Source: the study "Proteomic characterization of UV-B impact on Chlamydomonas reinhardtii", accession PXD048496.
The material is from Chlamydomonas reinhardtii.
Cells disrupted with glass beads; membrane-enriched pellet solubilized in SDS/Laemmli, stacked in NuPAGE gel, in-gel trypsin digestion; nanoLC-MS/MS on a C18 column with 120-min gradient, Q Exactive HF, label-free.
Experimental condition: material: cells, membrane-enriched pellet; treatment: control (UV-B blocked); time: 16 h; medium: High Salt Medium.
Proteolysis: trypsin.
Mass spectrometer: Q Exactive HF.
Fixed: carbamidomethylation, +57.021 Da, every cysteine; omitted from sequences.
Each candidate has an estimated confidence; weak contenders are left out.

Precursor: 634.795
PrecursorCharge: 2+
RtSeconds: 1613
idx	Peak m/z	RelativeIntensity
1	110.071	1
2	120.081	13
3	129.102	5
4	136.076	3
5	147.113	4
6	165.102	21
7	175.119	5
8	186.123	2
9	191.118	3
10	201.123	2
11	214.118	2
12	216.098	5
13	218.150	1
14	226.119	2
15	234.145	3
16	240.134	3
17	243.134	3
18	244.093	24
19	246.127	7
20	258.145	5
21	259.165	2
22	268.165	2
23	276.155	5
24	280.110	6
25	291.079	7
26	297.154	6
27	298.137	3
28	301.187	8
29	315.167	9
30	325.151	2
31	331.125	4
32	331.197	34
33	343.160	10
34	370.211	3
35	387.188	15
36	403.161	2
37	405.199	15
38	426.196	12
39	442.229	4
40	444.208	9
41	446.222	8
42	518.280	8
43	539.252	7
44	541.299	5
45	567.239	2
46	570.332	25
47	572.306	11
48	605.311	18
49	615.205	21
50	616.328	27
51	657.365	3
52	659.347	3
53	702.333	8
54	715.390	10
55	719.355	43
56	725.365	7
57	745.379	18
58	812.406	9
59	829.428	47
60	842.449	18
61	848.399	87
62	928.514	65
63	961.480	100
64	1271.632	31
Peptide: FCIENSIEEK
P(correct): 99%
Other contenders: nothing close
Share of listed intensity explained: 43%; From protein: Chromatin-remodelling complex ATPase ISWI2 (CHLRE_12g508150v5, Q4JLR9)
Fragment matches: y1+ = 147.113 | y2+ = 276.155 | y3+ = 405.199 | y4+ = 518.280 | y5+ = 605.311 | y6+ = 719.355 | y7+ = 848.399 | y8+ = 961.480 | y1-H2O+ = 129.102 | y2-H2O+ = 258.145 | y3-H2O+ = 387.188 | y6-NH3+ = 702.333 | a2+ = 280.110 | NSI-H2O internal = 297.154 | NSI internal = 315.167 | ENS internal = 331.125 | CIE internal = 403.161 | IENS internal = 444.208 | immonium F = 120.081